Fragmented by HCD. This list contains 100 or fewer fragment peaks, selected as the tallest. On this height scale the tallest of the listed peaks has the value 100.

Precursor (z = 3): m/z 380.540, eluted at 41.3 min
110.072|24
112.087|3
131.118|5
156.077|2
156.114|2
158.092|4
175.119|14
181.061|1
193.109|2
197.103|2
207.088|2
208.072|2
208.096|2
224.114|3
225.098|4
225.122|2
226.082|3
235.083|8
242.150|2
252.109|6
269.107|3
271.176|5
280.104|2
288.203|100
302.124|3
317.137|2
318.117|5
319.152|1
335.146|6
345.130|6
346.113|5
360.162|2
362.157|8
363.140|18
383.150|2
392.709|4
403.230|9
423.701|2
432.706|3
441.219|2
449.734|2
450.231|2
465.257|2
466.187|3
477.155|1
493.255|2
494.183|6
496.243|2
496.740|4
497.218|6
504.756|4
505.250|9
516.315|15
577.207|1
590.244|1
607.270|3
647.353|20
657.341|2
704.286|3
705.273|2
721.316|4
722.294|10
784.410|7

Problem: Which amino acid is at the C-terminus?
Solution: Arginine (R)

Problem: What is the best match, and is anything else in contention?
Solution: LQNHMLDLR [fairly confident]

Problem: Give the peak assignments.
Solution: imm(H) at 110.072, imm(R-NH3) at 112.087, y1-NH3 at 158.092, y1 at 175.119, int. NH-CO at 224.114, b2-NH3 at 225.122, b2 at 242.150, int. NH at 252.109, int. HM at 269.107, y2-NH3 at 271.176, y2 at 288.203, int. MLD at 360.162, int. NHM at 383.150, y6 2+ at 392.709, y3 at 403.230, y7-NH3 2+ at 441.219, y7 2+ at 449.734, y7 2+ isotope at 450.231, a4 at 465.257, b4 at 493.255, int. HMLD at 497.218, y8-H2O 2+ at 504.756, y8-NH3 2+ at 505.250, y4 at 516.315, b5-NH3 at 607.270, y5 at 647.353, y6 at 784.410